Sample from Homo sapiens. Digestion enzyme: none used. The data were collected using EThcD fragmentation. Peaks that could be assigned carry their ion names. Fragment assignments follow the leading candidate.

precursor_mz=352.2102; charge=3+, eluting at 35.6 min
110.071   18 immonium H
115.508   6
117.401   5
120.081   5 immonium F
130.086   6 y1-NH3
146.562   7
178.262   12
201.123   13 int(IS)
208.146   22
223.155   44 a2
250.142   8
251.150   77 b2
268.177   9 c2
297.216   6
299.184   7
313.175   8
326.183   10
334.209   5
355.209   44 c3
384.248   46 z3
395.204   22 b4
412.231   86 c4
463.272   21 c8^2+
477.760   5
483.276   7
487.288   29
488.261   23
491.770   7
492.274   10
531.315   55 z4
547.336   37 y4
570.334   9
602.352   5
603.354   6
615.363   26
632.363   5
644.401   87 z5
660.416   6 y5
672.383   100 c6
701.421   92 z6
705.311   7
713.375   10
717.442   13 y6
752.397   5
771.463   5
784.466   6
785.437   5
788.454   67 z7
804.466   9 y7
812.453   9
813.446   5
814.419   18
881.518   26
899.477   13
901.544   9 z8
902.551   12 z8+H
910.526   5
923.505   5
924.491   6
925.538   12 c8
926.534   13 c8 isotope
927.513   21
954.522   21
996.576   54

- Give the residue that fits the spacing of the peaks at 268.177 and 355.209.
  Subtraction gives 87.032, which matches the residue mass of serine (S) (87.032).

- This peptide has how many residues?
  9 amino acid residues.

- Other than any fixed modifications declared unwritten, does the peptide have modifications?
  Nope.

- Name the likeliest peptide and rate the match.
  1. HISGIFRPK	confident, 99%

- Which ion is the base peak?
  m/z 672.383 is labelled c6, which refers to the first 6 residues (HISGIF), charge 1+.

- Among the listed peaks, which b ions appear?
  b2 and b4.